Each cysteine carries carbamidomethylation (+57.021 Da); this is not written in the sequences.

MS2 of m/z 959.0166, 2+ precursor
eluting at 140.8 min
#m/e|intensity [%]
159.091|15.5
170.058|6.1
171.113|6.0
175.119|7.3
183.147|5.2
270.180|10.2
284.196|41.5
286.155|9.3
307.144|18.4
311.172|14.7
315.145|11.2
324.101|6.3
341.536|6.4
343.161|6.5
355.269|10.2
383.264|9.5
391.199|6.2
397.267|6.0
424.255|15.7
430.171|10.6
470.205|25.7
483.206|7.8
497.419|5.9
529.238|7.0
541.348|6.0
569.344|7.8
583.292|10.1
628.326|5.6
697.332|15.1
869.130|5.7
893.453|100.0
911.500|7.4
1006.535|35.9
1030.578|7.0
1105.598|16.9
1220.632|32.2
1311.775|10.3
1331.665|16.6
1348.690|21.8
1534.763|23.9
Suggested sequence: LGIVWQDVLPVNIYCK, 0.99
Mods: only the fixed ones
Formula: C90H141N21O23S
Monoisotopic mass: 1916.0230 Da
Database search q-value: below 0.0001
Protein match: Centromere/kinetochore protein zw10 homolog (ZW10, O43264)
Precursor neutral mass: 1916.019 Da
Fragment annotation: 893.453 y7, 284.196 b3, 1006.535 y8, 1220.632 y10, 470.205 y3, 1534.763 y12, 1348.690 y11, 307.144 y2, 1105.598 y9, 1331.665 y11-NH3, 424.255 internal-LPVN, 159.091 immonium W, 697.332 y5, 311.172 internal-PVN, 315.145 internal-WQ, 430.171 internal-WQD, 270.180 internal-GIV, 355.269 a4, 583.292 y4, 383.264 b4, 286.155 internal-VW, 569.344 b5, 911.500 b8, 529.238 internal-VWQD, 343.161 internal-QDV, 324.101 internal-YC, 391.199 internal-NIY, 171.113 b2, 541.348 a5

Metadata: Species sampled: Homo sapiens. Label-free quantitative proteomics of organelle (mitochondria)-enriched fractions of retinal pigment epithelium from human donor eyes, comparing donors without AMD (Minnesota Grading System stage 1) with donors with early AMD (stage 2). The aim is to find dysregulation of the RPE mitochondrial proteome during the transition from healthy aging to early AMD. Sample conditions: material: retinal pigment epithelium, organelle-enriched fraction; clinical group: early AMD (Minnesota Grading System stage 2). Cleaved with trypsin. Measured on Orbitrap Fusion Lumos.